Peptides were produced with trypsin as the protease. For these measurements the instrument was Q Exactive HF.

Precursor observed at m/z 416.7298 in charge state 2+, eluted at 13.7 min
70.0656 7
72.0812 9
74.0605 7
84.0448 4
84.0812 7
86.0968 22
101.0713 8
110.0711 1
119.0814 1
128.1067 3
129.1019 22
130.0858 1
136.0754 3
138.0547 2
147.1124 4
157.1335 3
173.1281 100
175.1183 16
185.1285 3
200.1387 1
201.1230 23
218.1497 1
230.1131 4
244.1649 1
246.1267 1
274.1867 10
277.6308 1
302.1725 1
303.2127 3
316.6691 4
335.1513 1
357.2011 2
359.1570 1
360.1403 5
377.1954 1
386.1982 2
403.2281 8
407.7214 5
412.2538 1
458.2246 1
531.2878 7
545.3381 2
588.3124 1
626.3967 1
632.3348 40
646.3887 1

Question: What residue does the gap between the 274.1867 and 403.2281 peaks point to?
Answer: The spacing of 129.0414 matches glutamate (E), whose residue mass is 129.0426.

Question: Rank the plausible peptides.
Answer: TVTQEVR - firm

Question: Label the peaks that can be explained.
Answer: [(175.1183, "y(1)"), (274.1867, "y(2)"), (403.2281, "y(3)"), (531.2878, "y(4)"), (632.3348, "y(5)"), (316.6691, "y(5)²⁺"), (201.1230, "b(2)"), (302.1725, "b(3)"), (386.1982, "y(3)-NH3"), (357.2011, "y(6)-H2O²⁺"), (74.0605, "a(1)"), (173.1281, "a(2)"), (407.7214, "precursor-H2O²⁺"), (230.1131, "internal TQ"), (359.1570, "internal TQE"), (458.2246, "internal VTQE"), (72.0812, "immonium V"), (84.0448, "immonium E-H2O"), (101.0713, "immonium Q")]

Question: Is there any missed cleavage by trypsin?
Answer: No.